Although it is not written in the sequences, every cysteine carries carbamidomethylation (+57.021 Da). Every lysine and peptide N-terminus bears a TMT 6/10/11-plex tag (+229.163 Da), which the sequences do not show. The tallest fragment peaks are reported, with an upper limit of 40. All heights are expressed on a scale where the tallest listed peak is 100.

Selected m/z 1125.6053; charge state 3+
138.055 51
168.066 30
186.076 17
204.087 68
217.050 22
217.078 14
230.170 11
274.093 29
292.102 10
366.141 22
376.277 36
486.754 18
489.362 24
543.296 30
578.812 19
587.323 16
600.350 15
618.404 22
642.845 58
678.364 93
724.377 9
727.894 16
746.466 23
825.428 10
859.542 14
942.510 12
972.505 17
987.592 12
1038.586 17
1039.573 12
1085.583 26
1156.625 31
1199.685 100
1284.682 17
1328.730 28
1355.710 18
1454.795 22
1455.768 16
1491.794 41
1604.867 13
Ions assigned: y1 (376.277) | y2 (489.362) | y3 (618.404) | y4 (746.466) | y5 (859.542) | y6 (987.592) | y8 (1199.685) | y8(2+) (600.350) | y9 (1328.730) | y10 (1491.794) | y11 (1604.867) | b4 (724.377) | b5 (825.428) | b6 (972.505) | b6(2+) (486.754) | b7 (1085.583) | b7(2+) (543.296) | b8 (1156.625) | b8(2+) (578.812) | b9 (1284.682) | b9(2+) (642.845) | b10 (1355.710) | b10(2+) (678.364) | b11 (1454.795) | b11(2+) (727.894) | b15(2+) (942.510) | cleaved tag (230.170)
Ranking:
1) HELDTFLAQAVSTQLYEPDQLQELK (prob. 99%)
Mods: only the fixed ones
Calculated monoisotopic mass: 3373.7811 Da
Share of listed intensity explained: 69%
Bonds covered: 18 of 24
Observed mass: 3373.794 Da
Order taken from the database: H1-D4, S12-Q14, P18-D19

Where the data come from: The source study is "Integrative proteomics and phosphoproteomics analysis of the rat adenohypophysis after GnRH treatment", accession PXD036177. Taxon: Rattus norvegicus. Sample conditions: material: adenohypophysis; multiplexed conditions: negative control and GnRH (gonadorelin) treated. Protein cleavage by trypsin. MS instrument: Q Exactive HF | fragmentation: HCD.